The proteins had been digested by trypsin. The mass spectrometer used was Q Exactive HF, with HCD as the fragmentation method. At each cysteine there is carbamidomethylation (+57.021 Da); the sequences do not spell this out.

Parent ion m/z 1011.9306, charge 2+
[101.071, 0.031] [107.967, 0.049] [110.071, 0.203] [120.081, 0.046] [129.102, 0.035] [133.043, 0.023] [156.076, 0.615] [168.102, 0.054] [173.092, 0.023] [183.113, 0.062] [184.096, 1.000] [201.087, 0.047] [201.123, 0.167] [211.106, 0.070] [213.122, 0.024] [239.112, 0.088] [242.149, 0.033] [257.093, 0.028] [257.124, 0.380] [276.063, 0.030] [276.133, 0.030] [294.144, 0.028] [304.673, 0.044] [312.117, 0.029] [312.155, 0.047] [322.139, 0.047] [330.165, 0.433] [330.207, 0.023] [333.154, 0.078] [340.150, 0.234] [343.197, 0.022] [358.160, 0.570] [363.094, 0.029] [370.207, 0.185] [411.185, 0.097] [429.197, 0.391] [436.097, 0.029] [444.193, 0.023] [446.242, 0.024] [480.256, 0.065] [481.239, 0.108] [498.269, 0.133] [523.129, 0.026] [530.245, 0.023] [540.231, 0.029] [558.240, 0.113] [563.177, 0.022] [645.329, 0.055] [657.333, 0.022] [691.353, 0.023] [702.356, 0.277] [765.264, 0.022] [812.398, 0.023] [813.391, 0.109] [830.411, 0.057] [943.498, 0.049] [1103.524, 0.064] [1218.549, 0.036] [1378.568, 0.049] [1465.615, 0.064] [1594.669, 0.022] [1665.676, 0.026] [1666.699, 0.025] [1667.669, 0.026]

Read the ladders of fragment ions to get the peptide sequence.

The precursor at m/z 1011.9306 with charge 2+ has a neutral mass of 2021.847 Da.

y series, read from the C-terminus, beginning at water plus a proton (19.018):
y1 156.076: +137.058 = H
y2 257.124: +101.048 = T
y3 370.207: +113.083 = L/I
y4 498.269: +128.062 = Q
y5 645.329: +147.060 = F
y6 702.356: +57.027 = G
y7 830.411: +128.055 = Q
y8 943.498: +113.087 = L/I
y9 1103.524: +160.026 = C(+57.02)
y10 1218.549: +115.025 = D
y12 1465.615: +247.066 = perhaps C(+57.02) + S (order unknown)
y13 1594.669: +129.054 = E
The whole peptide (MH+) lies 428.18 above the last y ion, matching a gap that this step does not resolve

b ladder as read from the N-terminus, with a proton (1.007) as the base:
b? 358.160: +357.153 = a gap that this step does not resolve
b? 429.197: +71.037 = A
b? 558.240: +129.043 = E

Reading, N- to C-terminus: (357.153 Da)AE(247.066 Da)DCLQGFQLTH (unresolved stretches are given as masses). I and L are not distinguished.

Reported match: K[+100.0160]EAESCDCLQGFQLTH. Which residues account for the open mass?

K[+100.0160]E weighs 357.154, for the gap of 357.153.
SC[+57.0215] weighs 247.063, for the gap of 247.066.
The peptide's calculated mass is 2021.846 Da.

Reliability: 90%
Explained peaks:
- 101.07: imm Q
- 110.07: imm H
- 120.08: imm F
- 133.04: imm C(cam)
- 156.08: y1
- 173.09: int EA-28
- 201.09: int EA
- 201.12: a1
- 239.11: y2-18
- 242.15: int LQ
- 257.12: y2
- 276.06: int CD
- 276.13: int FQ
- 330.17: a2
- 333.15: int QGF
- 340.15: b2-18
- 343.20: int QLT
- 358.16: b2
- 363.09: int SCD
- 370.21: y3
- 411.19: b3-18
- 429.20: b3
- 436.10: int CDC
- 480.26: y4-18
- 481.24: y4-17
- 498.27: y4
- 523.13: int SCDC
- 530.25: a4
- 540.23: b4-18
- 558.24: b4
- 645.33: y5
- 702.36: y6
- 812.40: y7-18
- 813.39: y7-17
- 830.41: y7
- 943.50: y8
- 1103.52: y9
- 1218.55: y10
- 1465.62: y12
- 1594.67: y13